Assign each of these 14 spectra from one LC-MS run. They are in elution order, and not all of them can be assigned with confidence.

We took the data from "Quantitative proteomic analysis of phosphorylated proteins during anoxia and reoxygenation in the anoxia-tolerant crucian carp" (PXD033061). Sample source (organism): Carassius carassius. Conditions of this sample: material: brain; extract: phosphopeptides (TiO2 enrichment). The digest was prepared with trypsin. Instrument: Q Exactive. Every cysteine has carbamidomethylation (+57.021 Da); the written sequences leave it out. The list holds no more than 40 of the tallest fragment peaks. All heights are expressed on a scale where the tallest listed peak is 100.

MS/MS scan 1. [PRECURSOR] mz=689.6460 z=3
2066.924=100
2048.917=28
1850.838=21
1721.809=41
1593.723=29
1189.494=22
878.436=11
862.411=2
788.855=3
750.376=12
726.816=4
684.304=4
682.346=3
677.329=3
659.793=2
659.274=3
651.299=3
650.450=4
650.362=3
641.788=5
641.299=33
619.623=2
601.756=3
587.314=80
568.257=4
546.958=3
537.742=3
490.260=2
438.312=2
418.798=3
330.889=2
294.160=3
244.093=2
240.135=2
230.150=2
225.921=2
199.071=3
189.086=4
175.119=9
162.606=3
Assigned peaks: 175.119 -> y1, 189.086 -> a2, 199.071 -> b2-H2O, 244.093 -> internal-DQ, 294.160 -> y5(2+), 490.260 -> y4, 537.742 -> b9(2+), 587.314 -> y5, 651.299 -> y16(3+), 659.274 -> b11(2+), 750.376 -> y6, 788.855 -> y13-NH3(2+), 878.436 -> y7, 1189.494 -> b10, 1593.723 -> y13, 1721.809 -> y14, 1850.838 -> y15, 2066.924 -> p
Sequences that fit:
  DTEKGREEEDQYPSLDR - very strong
Formula: C84H131N25O36
Theoretical neutral mass: 2065.9189 Da
Precursor mass error: -1.3 ppm
Stretches of unproven order: G5-E9, S14-D16

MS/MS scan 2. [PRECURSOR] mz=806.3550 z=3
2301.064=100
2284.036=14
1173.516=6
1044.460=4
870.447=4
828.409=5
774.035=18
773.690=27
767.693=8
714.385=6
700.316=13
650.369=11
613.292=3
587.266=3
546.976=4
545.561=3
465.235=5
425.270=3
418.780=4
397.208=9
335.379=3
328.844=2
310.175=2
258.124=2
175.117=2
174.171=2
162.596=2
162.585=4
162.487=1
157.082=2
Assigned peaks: 310.175 -> y2, 397.208 -> y3, 465.235 -> y8(2+), 587.266 -> y10(2+), 613.292 -> y5, 700.316 -> y6, 714.385 -> b6, 773.690 -> p-H3PO4(3+), 828.409 -> y7, 870.447 -> b8-H3PO4, 1173.516 -> y10
Sequences that fit:
  RLTQQSSS(+79.97)FEEDTKSTDSYK - weak
  RLTQQSS(+79.97)SFEEDTKSTDSYK - very weak

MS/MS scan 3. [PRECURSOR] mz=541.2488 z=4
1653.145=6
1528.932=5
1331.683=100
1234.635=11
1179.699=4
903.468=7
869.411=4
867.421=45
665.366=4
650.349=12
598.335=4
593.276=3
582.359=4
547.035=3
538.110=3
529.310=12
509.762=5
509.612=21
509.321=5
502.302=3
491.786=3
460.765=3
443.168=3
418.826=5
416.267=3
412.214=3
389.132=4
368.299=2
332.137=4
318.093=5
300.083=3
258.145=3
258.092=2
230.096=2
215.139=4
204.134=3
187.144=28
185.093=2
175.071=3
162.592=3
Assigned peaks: 175.071 -> a2, 204.134 -> y2, 300.083 -> b3-H2O, 318.093 -> b3, 389.132 -> b4, 412.214 -> y11(3+), 443.168 -> internal-PCGQ, 903.468 -> y8, 1234.635 -> y11, 1331.683 -> y12
Sequences that fit:
  DSDAPCGQPPSFPHSHLQGK - strong
Formula: C92H136N28O31S
Theoretical neutral mass: 2160.9647 Da
Precursor mass error: +0.6 ppm
Stretches of unproven order: D1-D3, P5-Q8, P10-F12, P13-Q18, G19-K20

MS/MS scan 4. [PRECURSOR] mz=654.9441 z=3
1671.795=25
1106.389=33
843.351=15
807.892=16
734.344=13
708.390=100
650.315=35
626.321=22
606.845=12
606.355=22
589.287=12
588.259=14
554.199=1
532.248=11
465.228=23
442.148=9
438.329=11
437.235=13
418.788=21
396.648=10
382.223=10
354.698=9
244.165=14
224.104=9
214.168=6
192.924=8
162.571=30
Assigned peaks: 244.165 -> y2, 354.698 -> y6(2+), 442.148 -> b6(2+), 465.228 -> internal-PVMH, 532.248 -> y10-NH3(2+), 554.199 -> b9-NH3(2+), 708.390 -> y6, 1106.389 -> b9-H2O
Sequences that fit:
  RHS(+79.97)DFCGPSMPVMHPK - weak

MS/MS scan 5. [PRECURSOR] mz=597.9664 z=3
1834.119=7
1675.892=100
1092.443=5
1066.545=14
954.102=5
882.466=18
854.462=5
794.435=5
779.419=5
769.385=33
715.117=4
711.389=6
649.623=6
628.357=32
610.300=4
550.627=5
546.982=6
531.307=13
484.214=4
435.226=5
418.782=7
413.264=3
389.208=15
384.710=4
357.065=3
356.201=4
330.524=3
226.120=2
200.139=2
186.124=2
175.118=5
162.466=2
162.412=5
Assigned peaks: 175.118 -> y1, 356.201 -> y6-H3PO4(2+), 531.307 -> y4, 628.357 -> y5, 711.389 -> y6-H3PO4, 769.385 -> b7, 882.466 -> b8, 1066.545 -> b10-H3PO4
Sequences that fit:
  RPEIESGITT(+79.97)PPKMR - strong
Formula: C73H127N22O26PS
Theoretical neutral mass: 1790.8750 Da
Precursor mass error: +1.3 ppm
Stretches of unproven order: R1-G7, T9-T10, P12-M14

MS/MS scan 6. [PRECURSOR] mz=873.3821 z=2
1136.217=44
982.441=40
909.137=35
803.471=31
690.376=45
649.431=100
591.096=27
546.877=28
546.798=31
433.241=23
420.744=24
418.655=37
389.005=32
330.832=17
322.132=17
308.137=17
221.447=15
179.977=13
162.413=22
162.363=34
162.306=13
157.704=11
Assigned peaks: 433.241 -> y5, 690.376 -> y8, 803.471 -> y9
Sequences that fit:
  TDGSQS(+79.97)DTALGTVGTGAK - very weak
  TDGS(+79.97)QSDTALGTVGTGAK - very weak
  TDGSQSDT(+79.97)ALGTVGTGAK - very weak
  T(+79.97)DGSQSDTALGTVGTGAK - very weak

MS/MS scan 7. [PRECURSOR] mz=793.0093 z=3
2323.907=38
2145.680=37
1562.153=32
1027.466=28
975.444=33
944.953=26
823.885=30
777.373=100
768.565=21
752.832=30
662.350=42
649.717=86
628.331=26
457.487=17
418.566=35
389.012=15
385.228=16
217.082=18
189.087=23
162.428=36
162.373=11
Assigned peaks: 189.087 -> a2, 217.082 -> b2, 662.350 -> y6, 752.832 -> y14-H3PO4(2+), 777.373 -> y7, 944.953 -> y18-H3PO4(2+), 1027.466 -> y9
Sequences that fit:
  DTSSAIISHS(+79.97)PSSSYDTSVEAR - moderate
  DTSSAIISHSPSS(+79.97)SYDTSVEAR - very weak
  DTSSAIISHSPS(+79.97)SSYDTSVEAR - very weak

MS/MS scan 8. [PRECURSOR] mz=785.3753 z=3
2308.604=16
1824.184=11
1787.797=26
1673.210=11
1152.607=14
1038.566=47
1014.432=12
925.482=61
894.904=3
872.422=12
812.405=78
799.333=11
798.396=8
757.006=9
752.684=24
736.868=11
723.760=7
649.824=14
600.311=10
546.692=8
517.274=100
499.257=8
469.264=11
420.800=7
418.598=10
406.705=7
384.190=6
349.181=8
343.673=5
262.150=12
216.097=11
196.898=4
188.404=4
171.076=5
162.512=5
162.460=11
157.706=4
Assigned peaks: 216.097 -> internal-NT, 262.150 -> y2, 349.181 -> y3, 406.705 -> b8(2+), 499.257 -> y5-H2O, 517.274 -> y5, 600.311 -> y6-H3PO4, 799.333 -> y7, 812.405 -> b8, 925.482 -> b9, 1014.432 -> y10, 1038.566 -> b10, 1152.607 -> b11
Sequences that fit:
  VAAHTANFLLNTSGGTTT(+79.97)PASSR - strong
Formula: C96H157N30O37P
Theoretical neutral mass: 2353.1064 Da
Precursor mass error: -1.0 ppm
Stretches of unproven order: V1-F8, T12-S13, G14-T16, T17-T18, P19-A20, S22-R23

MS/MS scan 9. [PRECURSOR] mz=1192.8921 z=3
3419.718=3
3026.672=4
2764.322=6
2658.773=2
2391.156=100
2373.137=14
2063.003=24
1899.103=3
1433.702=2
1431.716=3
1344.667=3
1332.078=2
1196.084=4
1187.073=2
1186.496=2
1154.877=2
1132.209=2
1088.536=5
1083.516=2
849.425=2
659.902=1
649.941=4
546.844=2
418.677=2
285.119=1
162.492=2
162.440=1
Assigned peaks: 285.119 -> b3-H3PO4, 1088.536 -> b10-H3PO4, 1186.496 -> b10, 1187.073 -> y22-H2O(2+), 1196.084 -> y22(2+), 1344.667 -> y12, 1431.716 -> y13, 1433.702 -> y26(2+), 2373.137 -> y22-H2O, 2391.156 -> y22
Sequences that fit:
  S(+79.97)QSLTNTFNIPETPAAQHQSPSQDEAKAETIR - very weak
  SQS(+79.97)LTNTFNIPETPAAQHQSPSQDEAKAETIR - very weak
  SQSLT(+79.97)NTFNIPETPAAQHQSPSQDEAKAETIR - very weak

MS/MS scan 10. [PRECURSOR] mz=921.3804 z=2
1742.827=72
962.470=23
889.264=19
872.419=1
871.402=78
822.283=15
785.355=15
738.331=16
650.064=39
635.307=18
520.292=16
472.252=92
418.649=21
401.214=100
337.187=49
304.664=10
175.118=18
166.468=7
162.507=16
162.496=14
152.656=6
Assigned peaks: 175.118 -> y1, 401.214 -> y3, 472.252 -> y4, 635.307 -> y5, 738.331 -> y12-NH3(2+), 962.470 -> y8
Sequences that fit:
  (-17.03)-QAS(+79.97)LECQQQAYAPER - strong
Formula: C73H113N22O30PS
Theoretical neutral mass: 1840.7451 Da
Precursor mass error: +0.6 ppm
Stretches of unproven order: Q1-Q7, Q8-A10, P13-E14

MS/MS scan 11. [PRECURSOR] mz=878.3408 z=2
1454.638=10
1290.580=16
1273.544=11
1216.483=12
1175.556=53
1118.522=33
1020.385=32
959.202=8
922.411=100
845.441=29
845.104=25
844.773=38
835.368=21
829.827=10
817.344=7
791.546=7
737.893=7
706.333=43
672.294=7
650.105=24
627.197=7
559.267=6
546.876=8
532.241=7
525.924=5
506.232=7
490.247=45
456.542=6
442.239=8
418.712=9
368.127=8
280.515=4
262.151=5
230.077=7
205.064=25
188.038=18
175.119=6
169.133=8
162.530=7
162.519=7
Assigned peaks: 175.119 -> y1, 205.064 -> b2, 262.151 -> y2, 368.127 -> b3, 490.247 -> y4, 559.267 -> y5-H3PO4, 672.294 -> b7-CH4SO, 706.333 -> y6-H3PO4, 922.411 -> y8-H3PO4, 1020.385 -> y8, 1118.522 -> y10-H3PO4, 1175.556 -> y11-H3PO4, 1290.580 -> y12-H3PO4
Sequences that fit:
  GM(+15.99)YDGPVSEFS(+79.97)PMSR - very strong
Formula: C71H107N18O28PS2
Theoretical neutral mass: 1754.6681 Da
Precursor mass error: -0.6 ppm
Stretches of unproven order: G1-M2, D4-V7, S8-S11, P12-M13

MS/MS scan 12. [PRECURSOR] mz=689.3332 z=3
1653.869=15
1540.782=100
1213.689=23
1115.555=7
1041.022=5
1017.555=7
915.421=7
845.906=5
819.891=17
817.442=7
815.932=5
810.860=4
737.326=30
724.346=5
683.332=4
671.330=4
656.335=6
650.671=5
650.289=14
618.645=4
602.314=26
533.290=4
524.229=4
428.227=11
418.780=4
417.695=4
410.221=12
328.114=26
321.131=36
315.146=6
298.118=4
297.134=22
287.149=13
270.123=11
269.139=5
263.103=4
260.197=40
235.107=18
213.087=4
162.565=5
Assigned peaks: 213.087 -> internal-PD, 260.197 -> y2, 287.149 -> a2, 297.134 -> b2-H2O, 298.118 -> b2-NH3, 315.146 -> b2, 328.114 -> internal-PDD, 410.221 -> b3-H2O, 428.227 -> b3, 533.290 -> y5, 602.314 -> y6-H3PO4, 656.335 -> y12(2+), 683.332 -> p-H2O(3+), 737.326 -> b6-H2O, 817.442 -> y8-H3PO4, 819.891 -> y15(2+), 915.421 -> y8, 1017.555 -> y10-H3PO4, 1115.555 -> y10, 1213.689 -> y12-H3PO4, 1540.782 -> y15-H3PO4, 1653.869 -> y16-H3PO4
Sequences that fit:
  QWLPDDPVSLSKS(+79.97)ASDIK - moderate
  QWLPDDPVSLSKSAS(+79.97)DIK - very weak
  QWLPDDPVSLS(+79.97)KSASDIK - very weak

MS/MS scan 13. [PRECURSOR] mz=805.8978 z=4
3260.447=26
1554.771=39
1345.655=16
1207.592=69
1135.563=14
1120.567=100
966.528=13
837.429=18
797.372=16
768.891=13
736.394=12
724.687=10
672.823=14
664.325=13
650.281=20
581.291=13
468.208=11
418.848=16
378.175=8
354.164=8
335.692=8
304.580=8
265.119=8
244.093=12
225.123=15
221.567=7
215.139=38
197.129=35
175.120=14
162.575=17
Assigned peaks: 175.120 -> y1, 215.139 -> a2, 225.123 -> b2-H2O, 244.093 -> internal-EN, 354.164 -> b3-H2O, 468.208 -> b4-H2O, 581.291 -> b5-H2O, 664.325 -> y10-NH3(2+), 672.823 -> y10(2+), 768.891 -> y12-H2O(2+), 797.372 -> b7-NH3, 837.429 -> y6, 1120.567 -> y8, 1135.563 -> y19(2+), 1207.592 -> y9, 1554.771 -> y12
Sequences that fit:
  ELENITNHIEDGTSLPLHSPWTFWLDR - strong
Formula: C146H214N38O45
Theoretical neutral mass: 3219.5625 Da
Precursor mass error: -0.1 ppm
Stretches of unproven order: E1-H8, I9-L15, P16-L17, P20-W21, T22-D26

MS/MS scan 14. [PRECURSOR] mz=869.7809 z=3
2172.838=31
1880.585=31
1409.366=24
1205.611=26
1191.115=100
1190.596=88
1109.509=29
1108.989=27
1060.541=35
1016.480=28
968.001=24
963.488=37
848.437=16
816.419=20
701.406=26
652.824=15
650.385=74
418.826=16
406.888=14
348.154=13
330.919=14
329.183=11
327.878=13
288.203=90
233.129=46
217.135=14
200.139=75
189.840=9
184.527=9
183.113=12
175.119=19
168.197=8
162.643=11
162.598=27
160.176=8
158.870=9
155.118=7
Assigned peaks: 175.119 -> y1, 200.139 -> a2, 288.203 -> y2, 329.183 -> internal-VTQ, 348.154 -> internal-PYS, 701.406 -> y6, 816.419 -> y7, 963.488 -> y8, 1060.541 -> y18(2+), 1190.596 -> y20(2+), 1205.611 -> y10
Sequences that fit:
  NLPYSVTQEELKEIFDQAVDIR - strong
Formula: C116H183N29O39
Theoretical neutral mass: 2606.3228 Da
Precursor mass error: -0.7 ppm
Stretches of unproven order: N1-L2, P3-Y4, S5-K12, E13-I14, Q17-D20